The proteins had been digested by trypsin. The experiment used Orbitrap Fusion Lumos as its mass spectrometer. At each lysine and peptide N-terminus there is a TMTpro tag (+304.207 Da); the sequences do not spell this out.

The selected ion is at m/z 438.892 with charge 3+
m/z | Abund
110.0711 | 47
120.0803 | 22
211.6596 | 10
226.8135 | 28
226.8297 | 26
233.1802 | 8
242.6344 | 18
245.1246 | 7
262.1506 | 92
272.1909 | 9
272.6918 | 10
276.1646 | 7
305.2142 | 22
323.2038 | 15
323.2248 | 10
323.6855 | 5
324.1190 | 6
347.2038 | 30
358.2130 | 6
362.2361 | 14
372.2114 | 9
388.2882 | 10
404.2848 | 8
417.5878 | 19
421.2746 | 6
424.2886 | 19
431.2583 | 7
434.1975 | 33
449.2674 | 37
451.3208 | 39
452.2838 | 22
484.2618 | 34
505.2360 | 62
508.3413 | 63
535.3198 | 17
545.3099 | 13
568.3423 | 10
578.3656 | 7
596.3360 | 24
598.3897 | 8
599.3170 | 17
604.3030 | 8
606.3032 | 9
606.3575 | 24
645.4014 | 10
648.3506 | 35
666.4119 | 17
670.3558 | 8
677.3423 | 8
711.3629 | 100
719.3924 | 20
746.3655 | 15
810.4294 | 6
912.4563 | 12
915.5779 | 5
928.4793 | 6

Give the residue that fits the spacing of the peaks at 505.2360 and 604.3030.
Gap of 99.0670 observed, consistent with residue mass 99.0684 for valine (V).

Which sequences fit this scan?
GSFDVAGDSR
Reliability: firm, 99%

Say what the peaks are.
{"y2": 262.15, "y4": 434.20, "y5": 505.24, "y6": 604.30, "b1": 362.24, "b2": 449.27, "b3": 596.34, "b4": 711.36, "b5": 810.43, "y2-NH3": 245.12, "b2-H2O": 431.26, "a2": 421.27, "a3": 568.34, "imm. F": 120.08, "cleaved tag": 305.21}
Probable co-eluting peptide: VEDALHATR, charge 3, m/z 439.25; its peaks: y2 276.16, y3 347.20, y4 484.26, b3 648.35, b4 719.39, y8 912.46